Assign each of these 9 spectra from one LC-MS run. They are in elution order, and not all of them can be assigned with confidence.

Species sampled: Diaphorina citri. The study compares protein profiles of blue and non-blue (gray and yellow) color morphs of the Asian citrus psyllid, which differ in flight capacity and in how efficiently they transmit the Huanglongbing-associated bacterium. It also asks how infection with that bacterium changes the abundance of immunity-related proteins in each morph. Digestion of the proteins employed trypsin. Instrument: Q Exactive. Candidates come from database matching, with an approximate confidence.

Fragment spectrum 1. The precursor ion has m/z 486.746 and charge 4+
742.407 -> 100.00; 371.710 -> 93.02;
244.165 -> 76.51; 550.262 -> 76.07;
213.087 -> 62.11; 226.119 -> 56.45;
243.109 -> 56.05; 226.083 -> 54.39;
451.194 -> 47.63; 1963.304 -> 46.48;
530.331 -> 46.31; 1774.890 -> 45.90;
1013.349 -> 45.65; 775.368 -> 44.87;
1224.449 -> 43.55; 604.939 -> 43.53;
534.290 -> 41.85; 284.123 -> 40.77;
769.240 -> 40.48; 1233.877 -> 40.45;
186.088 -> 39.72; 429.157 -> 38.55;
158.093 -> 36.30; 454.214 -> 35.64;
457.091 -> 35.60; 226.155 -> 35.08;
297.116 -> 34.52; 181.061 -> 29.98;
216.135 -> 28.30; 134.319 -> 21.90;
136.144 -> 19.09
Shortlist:
1. NQNAPDTHVPQPDASKPK | tentative, 60%
2. other | tentative, 40%
Fragment annotation: 244.17 y2; 530.33 y5; 742.41 y7; 371.71 y7^2; 243.11 b2; 226.16 y2-18; 226.08 b2-17; 284.12 APD internal; 451.19 PDTH internal; 550.26 PDTHV internal

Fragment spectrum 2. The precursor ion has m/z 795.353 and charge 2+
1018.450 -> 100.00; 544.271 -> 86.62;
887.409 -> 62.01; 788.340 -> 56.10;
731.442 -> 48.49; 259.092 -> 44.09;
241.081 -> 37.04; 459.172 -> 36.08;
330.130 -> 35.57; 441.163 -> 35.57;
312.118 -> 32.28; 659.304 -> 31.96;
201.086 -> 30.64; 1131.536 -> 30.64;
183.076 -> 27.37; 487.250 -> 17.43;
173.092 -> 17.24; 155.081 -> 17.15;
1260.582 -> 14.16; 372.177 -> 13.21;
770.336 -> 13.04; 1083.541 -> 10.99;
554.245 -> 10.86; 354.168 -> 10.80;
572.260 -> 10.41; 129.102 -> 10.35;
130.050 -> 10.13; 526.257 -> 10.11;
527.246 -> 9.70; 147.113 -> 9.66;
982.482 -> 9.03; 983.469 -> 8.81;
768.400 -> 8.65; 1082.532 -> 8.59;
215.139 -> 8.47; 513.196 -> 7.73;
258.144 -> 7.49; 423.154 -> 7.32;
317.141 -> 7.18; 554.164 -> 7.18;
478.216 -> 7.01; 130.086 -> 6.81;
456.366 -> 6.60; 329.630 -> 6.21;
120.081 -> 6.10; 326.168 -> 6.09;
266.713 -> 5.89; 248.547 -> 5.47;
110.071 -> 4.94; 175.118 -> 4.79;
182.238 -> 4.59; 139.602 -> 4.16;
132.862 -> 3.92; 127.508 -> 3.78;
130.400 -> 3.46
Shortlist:
1. EAEEIMVEDGPNEK | firm, 99%
Mods: none
Theoretical neutral mass: 1588.6927 Da
Bonds covered: 10 of 13
Fragment annotation: 147.11 y1; 487.25 y4; 544.27 y5; 659.30 y6; 788.34 y7; 887.41 y8; 1018.45 y9; 1131.54 y10; 1260.58 y11; 201.09 b2; 330.13 b3; 459.17 b4; 572.26 b5; 129.10 y1-18; 130.09 y1-17; 258.14 y2-18; 526.26 y5-18; 527.25 y5-17; 770.34 y7-18; 183.08 b2-18; 312.12 b3-18; 441.16 b4-18; 554.25 b5-18; 173.09 a2; 155.08 GP internal; 241.08 EE-18 internal; 259.09 EE internal; 354.17 EEI-18 internal; 372.18 EEI internal

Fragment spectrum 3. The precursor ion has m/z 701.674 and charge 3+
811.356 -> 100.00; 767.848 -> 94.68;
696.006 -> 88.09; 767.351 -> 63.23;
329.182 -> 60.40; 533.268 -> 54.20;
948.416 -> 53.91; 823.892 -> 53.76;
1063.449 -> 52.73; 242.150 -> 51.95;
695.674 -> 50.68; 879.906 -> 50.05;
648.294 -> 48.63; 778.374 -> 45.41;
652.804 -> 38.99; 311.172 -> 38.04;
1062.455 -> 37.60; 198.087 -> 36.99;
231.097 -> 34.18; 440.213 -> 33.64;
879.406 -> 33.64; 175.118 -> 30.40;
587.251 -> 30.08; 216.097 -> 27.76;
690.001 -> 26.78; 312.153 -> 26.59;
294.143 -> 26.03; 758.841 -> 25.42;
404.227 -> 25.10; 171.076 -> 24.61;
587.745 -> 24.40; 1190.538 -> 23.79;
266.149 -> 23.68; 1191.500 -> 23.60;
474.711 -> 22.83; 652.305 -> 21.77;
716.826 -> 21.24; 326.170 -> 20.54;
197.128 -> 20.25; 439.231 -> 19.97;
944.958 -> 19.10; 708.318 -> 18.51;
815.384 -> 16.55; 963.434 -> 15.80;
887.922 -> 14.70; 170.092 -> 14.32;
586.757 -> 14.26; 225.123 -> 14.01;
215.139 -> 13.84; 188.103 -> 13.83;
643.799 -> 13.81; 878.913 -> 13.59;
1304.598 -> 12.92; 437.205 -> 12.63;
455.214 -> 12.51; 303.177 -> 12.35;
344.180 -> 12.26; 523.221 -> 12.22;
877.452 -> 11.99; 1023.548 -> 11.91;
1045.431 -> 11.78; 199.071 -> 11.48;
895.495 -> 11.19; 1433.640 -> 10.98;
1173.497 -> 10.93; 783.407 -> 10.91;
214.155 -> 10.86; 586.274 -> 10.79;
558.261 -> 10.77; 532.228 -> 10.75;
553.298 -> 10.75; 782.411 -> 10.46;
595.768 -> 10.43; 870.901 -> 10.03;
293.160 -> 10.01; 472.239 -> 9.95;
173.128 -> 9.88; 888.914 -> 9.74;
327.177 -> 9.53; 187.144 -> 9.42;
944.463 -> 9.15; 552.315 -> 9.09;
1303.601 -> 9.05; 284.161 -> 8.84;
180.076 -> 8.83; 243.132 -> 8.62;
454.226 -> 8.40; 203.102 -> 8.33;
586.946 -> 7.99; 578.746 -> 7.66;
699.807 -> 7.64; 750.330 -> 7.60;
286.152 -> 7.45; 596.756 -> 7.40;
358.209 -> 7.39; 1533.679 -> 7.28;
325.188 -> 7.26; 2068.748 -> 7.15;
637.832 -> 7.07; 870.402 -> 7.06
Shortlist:
1. QSLQLTELQNHYDETQR | firm, 99%
Mods: none
Theoretical neutral mass: 2102.0029 Da
Bonds covered: 15 of 16
Fragment annotation: 175.12 y1; 303.18 y2; 404.23 y3; 533.27 y4; 648.29 y5; 811.36 y6; 948.42 y7; 474.71 y7^2; 1062.46 y8; 595.77 y9^2; 1303.60 y10; 652.31 y10^2; 716.83 y11^2; 1533.68 y12; 767.35 y12^2; 823.89 y13^2; 887.92 y14^2; 944.46 y15^2; 216.10 b2; 329.18 b3; 286.15 y2-17; 1045.43 y8-17; 523.22 y8-17^2; 1173.50 y9-17; 586.76 y9-18^2; 587.25 y9-17^2; 708.32 y11-17^2; 758.84 y12-17^2; 815.38 y13-17^2; 878.91 y14-18^2; 879.41 y14-17^2; 198.09 b2-18; 199.07 b2-17; 311.17 b3-18; 312.15 b3-17; 439.23 b4-18; 440.21 b4-17; 552.32 b5-18; 553.30 b5-17; 782.41 b7-18; 895.50 b8-18; 1023.55 b9-18; 637.83 b11-18^2; 188.10 a2; 695.67 p-18^3; 696.01 p-17^3; 187.14 LT-28 internal; 197.13 LT-18 internal; 203.10 TE-28 internal; 214.16 LQ-28 internal; 215.14 LT internal; 225.12 EL-18 internal; 231.10 TE internal; 242.15 LQ internal; 243.13 EL internal; 326.17 LTE-18 internal; 344.18 LTE internal; 472.24 QLTE internal; 767.85 y12^2+i; 879.91 y14-17^2+i; 944.96 y15^2+i; 1304.60 y10+i

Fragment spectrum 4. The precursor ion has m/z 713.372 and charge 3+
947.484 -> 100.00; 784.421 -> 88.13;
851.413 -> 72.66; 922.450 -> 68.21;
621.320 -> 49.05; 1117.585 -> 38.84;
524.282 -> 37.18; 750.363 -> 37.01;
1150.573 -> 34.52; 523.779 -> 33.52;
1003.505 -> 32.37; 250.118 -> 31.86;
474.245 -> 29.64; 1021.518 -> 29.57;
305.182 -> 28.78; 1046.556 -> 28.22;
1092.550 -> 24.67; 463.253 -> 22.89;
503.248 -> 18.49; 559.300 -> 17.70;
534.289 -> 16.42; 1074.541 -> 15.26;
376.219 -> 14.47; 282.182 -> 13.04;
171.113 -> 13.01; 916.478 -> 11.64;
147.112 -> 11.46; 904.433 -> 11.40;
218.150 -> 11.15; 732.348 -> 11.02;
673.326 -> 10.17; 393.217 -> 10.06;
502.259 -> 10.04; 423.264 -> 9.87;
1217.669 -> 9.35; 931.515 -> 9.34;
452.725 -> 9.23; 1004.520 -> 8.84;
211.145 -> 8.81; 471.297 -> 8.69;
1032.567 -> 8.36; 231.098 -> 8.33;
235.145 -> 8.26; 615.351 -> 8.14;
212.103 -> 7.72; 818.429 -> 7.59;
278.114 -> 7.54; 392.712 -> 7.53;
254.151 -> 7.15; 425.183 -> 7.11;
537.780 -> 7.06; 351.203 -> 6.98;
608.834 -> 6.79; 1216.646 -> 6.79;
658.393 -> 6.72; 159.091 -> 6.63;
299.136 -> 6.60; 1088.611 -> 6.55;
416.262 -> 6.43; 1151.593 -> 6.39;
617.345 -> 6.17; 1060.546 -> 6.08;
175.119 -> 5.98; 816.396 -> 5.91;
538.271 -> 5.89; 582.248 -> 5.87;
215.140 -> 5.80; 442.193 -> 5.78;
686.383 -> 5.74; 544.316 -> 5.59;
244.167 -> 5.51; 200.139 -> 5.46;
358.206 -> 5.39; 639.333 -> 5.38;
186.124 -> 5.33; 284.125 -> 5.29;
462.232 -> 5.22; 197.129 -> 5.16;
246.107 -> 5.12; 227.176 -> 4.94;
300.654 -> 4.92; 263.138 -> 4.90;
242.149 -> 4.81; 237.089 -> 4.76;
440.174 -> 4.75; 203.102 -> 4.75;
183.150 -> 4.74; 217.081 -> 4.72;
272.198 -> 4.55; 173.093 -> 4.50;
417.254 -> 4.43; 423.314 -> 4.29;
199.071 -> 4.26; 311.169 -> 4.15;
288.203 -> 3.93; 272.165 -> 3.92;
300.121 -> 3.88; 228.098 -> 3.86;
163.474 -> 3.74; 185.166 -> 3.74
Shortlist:
1. KASSEPLAYVAVATESASASAK | firm, 99%
Mods: none
Theoretical neutral mass: 2137.0903 Da
Bonds covered: 17 of 21
Fragment annotation: 147.11 y1; 218.15 y2; 305.18 y3; 376.22 y4; 463.25 y5; 534.29 y6; 621.32 y7; 750.36 y8; 851.41 y9; 922.45 y10; 1021.52 y11; 1092.55 y12; 818.43 y17^2; 200.14 b2; 503.25 b5; 300.65 b6^2; 784.42 b8; 392.71 b8^2; 947.48 b9; 474.25 b9^2; 1046.56 b10; 523.78 b10^2; 1117.59 b11; 559.30 b11^2; 608.83 b12^2; 358.21 y4-18; 732.35 y8-18; 904.43 y10-18; 452.73 y10-18^2; 1003.51 y11-18; 502.26 y11-18^2; 1074.54 y12-18; 537.78 y12-18^2; 538.27 y12-17^2; 171.11 VA internal; 173.09 AT internal; 183.15 PL-28 internal; 199.07 SE-18 internal; 203.10 TE-28 internal; 211.15 PL internal; 217.08 SE internal; 228.10 ASS-18 internal; 231.10 TE internal; 235.15 YV-28 internal; 242.15 AVA internal; 246.11 ASS internal; 263.14 YV internal; 282.18 PLA internal; 544.32 PLAYV internal; 615.35 PLAYVA internal; 524.28 b10^2+i

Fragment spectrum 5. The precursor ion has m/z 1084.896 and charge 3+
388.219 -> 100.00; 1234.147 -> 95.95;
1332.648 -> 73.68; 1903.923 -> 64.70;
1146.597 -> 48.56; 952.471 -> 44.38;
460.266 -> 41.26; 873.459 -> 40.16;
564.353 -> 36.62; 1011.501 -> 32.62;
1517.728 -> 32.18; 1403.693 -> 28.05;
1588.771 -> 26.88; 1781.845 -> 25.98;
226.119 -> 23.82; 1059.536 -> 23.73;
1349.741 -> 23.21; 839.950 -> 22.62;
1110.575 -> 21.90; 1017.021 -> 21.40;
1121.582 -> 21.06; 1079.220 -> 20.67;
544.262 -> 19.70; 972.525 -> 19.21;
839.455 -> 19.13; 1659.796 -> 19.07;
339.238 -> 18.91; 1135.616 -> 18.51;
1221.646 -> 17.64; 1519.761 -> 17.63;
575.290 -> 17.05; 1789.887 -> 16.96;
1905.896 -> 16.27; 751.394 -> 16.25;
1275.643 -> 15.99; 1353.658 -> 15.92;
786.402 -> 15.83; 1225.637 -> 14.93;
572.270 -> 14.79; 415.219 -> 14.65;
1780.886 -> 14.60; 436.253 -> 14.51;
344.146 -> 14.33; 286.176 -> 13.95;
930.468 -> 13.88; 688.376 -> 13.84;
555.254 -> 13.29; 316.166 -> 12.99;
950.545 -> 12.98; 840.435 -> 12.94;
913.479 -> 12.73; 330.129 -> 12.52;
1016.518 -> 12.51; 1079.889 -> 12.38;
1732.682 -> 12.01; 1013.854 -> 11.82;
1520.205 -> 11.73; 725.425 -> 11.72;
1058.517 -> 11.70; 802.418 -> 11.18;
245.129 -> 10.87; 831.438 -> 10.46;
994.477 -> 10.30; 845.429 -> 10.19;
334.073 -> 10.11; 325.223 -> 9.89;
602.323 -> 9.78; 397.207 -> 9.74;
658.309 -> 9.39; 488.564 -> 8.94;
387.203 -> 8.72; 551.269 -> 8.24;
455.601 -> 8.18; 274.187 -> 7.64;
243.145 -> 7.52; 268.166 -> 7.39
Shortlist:
1. TIAEENKPGAPIKPFAANAGESSVANLDWVR | firm, 99%
Mods: none
Theoretical neutral mass: 3251.6575 Da
Bonds covered: 23 of 30
Fragment annotation: 274.19 y2; 460.27 y3; 575.29 y4; 688.38 y5; 802.42 y6; 873.46 y7; 972.53 y8; 1146.60 y10; 1275.64 y11; 1332.65 y12; 1403.69 y13; 1517.73 y14; 1588.77 y15; 1659.80 y16; 1903.92 y18; 952.47 y18^2; 1016.52 y19^2; 1121.58 y21^2; 1234.15 y24^2; 1519.76 y29^2; 286.18 b3; 415.22 b4; 544.26 b5; 658.31 b6; 786.40 b7; 1011.50 b10; 1221.65 b12; 1349.74 b13; 1225.64 y24-17^2; 268.17 b3-18; 397.21 b4-18; 994.48 b10-17; 602.32 b12-18^2; 1079.22 p-17^3; 226.12 PGA internal; 243.15 NK internal; 245.13 PF internal; 316.17 PFA internal; 330.13 AEE internal; 339.24 PIK internal; 387.20 PFAA internal; 436.25 PGAPI internal; 564.35 PGAPIK internal; 1017.02 y19^2+i

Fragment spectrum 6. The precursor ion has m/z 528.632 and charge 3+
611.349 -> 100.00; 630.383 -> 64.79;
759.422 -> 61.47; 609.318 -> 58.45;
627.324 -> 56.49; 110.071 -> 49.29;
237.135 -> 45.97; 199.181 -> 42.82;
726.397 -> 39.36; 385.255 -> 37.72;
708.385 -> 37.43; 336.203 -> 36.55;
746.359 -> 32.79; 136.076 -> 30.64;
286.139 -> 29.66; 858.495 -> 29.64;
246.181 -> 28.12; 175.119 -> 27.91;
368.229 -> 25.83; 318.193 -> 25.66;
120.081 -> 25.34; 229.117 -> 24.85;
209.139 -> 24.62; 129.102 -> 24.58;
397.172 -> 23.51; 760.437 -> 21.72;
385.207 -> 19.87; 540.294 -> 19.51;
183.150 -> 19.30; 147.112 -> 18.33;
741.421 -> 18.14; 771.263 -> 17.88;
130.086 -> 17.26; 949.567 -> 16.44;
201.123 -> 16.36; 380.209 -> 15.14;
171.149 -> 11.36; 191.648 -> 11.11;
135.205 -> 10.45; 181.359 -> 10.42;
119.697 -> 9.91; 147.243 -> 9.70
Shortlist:
1. HVVFGSVVEGLDVVK | firm, 99%
Mods: none
Theoretical neutral mass: 1582.8719 Da
Bonds covered: 9 of 14
Fragment annotation: 147.11 y1; 246.18 y2; 630.38 y6; 759.42 y7; 858.50 y8; 237.14 b2; 336.20 b3; 540.29 b5; 627.32 b6; 726.40 b7; 129.10 y1-18; 130.09 y1-17; 741.42 y7-18; 318.19 b3-18; 609.32 b6-18; 708.39 b7-18; 209.14 a2; 201.12 VE-28 internal; 229.12 VE internal; 286.14 VEG internal; 385.21 VVEG internal; 110.07 imm. H; 120.08 imm. F

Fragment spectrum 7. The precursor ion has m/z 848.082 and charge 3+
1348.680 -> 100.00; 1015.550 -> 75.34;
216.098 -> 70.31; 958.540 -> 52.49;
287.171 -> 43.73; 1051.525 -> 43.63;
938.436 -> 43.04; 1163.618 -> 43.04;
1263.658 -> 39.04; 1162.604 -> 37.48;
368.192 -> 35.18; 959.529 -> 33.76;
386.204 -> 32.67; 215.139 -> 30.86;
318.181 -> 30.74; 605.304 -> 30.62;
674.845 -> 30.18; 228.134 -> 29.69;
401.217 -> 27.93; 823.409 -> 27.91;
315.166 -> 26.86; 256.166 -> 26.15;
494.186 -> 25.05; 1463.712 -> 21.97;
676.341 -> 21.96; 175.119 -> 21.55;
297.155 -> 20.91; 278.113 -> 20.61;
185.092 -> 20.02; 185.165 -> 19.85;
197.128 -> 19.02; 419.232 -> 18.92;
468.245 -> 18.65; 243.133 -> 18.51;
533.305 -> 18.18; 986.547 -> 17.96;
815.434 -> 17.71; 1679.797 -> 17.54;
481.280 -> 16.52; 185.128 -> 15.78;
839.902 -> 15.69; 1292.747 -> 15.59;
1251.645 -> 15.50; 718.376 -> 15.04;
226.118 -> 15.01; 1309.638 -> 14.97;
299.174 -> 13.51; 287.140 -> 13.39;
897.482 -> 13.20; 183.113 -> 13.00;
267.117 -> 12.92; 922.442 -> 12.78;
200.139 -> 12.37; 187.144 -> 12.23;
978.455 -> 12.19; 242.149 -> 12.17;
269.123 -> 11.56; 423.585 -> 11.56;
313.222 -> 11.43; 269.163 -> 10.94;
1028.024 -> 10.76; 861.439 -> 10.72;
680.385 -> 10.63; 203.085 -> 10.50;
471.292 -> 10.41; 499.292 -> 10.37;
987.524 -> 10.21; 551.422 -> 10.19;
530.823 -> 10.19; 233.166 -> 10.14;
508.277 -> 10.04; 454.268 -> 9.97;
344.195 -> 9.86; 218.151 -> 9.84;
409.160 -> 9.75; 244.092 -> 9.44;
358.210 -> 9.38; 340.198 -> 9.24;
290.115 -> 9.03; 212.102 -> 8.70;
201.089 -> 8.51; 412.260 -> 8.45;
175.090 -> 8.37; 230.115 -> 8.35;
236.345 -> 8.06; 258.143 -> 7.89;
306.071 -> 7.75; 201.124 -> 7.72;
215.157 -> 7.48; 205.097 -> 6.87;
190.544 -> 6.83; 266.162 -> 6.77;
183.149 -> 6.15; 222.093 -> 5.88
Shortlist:
1. SAGVALAMYNTDPSIIDFAHSSFK | firm, 99%
Mods: none
Theoretical neutral mass: 2541.2210 Da
Bonds covered: 15 of 23
Fragment annotation: 468.25 y4; 605.30 y5; 676.34 y6; 823.41 y7; 938.44 y8; 1051.53 y9; 1251.65 y11; 1348.68 y12; 674.85 y12^2; 1463.71 y13; 839.90 y15^2; 216.10 b3; 315.17 b4; 386.20 b5; 499.29 b6; 978.46 b10; 297.16 b4-18; 368.19 b5-18; 481.28 b6-18; 287.17 a4; 358.21 a5; 471.29 a6; 228.13 AGV internal; 256.17 ALA internal; 494.19 YNTD internal

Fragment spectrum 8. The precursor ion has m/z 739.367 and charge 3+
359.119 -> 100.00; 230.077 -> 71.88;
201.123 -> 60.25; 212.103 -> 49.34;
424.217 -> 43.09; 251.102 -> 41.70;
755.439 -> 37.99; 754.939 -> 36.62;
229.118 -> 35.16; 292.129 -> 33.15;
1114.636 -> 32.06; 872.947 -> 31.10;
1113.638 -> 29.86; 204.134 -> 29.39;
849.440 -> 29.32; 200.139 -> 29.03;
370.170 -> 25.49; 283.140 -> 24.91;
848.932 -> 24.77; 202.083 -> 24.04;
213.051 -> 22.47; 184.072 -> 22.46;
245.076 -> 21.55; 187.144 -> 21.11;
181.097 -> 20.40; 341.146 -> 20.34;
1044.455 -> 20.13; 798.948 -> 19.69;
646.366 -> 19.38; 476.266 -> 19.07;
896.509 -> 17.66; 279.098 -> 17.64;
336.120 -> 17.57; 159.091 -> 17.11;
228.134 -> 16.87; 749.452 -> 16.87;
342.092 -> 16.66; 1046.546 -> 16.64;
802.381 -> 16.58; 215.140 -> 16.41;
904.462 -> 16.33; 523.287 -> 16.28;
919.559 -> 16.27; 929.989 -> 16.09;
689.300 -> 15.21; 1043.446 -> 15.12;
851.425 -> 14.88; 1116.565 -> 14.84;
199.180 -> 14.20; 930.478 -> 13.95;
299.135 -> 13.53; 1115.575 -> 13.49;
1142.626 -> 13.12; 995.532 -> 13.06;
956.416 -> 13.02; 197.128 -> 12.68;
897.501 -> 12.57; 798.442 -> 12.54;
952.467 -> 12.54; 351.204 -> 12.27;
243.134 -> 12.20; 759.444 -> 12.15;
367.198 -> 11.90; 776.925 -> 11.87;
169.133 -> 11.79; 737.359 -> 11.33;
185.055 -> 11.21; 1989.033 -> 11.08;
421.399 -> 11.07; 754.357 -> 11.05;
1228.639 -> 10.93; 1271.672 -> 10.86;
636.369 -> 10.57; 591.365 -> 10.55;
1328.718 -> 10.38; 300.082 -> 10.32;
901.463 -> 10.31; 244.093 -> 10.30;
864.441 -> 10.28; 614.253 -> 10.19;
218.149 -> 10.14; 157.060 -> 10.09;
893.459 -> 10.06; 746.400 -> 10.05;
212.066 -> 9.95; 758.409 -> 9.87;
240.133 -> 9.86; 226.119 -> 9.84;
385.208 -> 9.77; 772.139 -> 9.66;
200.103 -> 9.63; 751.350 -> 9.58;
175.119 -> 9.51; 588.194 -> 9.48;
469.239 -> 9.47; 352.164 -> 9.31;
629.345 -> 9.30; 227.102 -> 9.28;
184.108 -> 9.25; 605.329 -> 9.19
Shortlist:
1. NDEIC(mmts)SPNAIGHAVLLVGYGK | firm, 99%
Mods: methylthio (MMTS) blocking on C5
Theoretical neutral mass: 2215.0766 Da
Bonds covered: 13 of 20
Fragment annotation: 204.13 y2; 367.20 y3; 424.22 y4; 523.29 y5; 636.37 y6; 749.45 y7; 919.56 y9; 1113.64 y11; 754.94 y15^2; 798.44 y16^2; 872.95 y17^2; 230.08 b2; 359.12 b3; 864.44 y17-17^2; 212.07 b2-18; 213.05 b2-17; 342.09 b3-17; 202.08 a2; 283.14 PNA internal; 299.14 SPN internal; 370.17 SPNA internal; 755.44 y15^2+i; 798.95 y16^2+i; 1114.64 y11+i

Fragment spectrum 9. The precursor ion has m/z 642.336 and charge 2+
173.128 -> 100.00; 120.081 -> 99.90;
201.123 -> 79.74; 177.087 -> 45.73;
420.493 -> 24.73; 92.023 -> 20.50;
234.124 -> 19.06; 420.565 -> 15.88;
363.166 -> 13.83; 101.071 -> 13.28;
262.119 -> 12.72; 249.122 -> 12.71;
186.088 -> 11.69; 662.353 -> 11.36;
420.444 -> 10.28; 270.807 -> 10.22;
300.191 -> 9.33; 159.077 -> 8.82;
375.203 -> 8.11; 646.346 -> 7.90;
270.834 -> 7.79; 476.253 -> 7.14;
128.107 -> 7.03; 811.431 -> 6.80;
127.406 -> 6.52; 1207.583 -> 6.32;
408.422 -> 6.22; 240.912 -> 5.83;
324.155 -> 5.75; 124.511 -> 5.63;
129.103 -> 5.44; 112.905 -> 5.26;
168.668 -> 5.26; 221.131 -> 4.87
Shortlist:
1. TVVTNFLANFTG | good, 90%
Mods: none
Theoretical neutral mass: 1282.6558 Da
Bonds covered: 5 of 11
Fragment annotation: 177.09 y2; 324.16 y3; 201.12 b2; 300.19 b3; 662.35 b6; 159.08 y2-18; 173.13 a2; 186.09 AN internal; 234.12 NF-28 internal; 249.12 FT internal; 262.12 NF internal; 363.17 TNF internal; 375.20 NFL internal; 476.25 TNFL internal; 120.08 imm. F